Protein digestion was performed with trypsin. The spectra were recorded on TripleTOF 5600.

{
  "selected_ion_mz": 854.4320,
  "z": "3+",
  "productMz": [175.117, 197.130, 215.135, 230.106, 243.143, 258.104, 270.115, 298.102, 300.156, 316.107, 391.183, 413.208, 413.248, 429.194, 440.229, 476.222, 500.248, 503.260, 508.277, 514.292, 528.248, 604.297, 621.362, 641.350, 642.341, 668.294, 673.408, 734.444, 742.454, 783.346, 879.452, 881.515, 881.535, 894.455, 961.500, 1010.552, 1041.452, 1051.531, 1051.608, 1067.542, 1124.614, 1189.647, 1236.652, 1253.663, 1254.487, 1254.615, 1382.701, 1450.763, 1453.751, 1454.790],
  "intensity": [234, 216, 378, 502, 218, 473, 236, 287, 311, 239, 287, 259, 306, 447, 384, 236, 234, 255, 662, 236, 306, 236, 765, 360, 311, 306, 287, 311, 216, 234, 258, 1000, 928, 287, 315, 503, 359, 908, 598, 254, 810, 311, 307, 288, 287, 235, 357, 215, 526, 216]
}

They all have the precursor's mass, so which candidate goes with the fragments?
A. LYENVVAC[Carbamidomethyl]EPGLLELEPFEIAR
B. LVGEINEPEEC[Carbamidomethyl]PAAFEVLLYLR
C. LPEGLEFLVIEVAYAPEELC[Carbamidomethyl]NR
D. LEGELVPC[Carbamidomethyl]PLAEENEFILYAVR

LEGELVPC[Carbamidomethyl]PLAEENEFILYAVR, listed as D. Matching the b and y ions to the spectrum gives 1 for A, 1 for B, 1 for C and 12 for D.

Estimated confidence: firm, 99%
Interpreted peaks:
- 175.117: y1
- 621.362: y5
- 734.444: y6
- 881.515: y7
- 1010.552: y8
- 1124.614: y9
- 1253.663: y10
- 1382.701: y11
- 1453.751: y12
- 300.156: b3
- 429.194: b4
- 641.350: b6
- 215.135: a2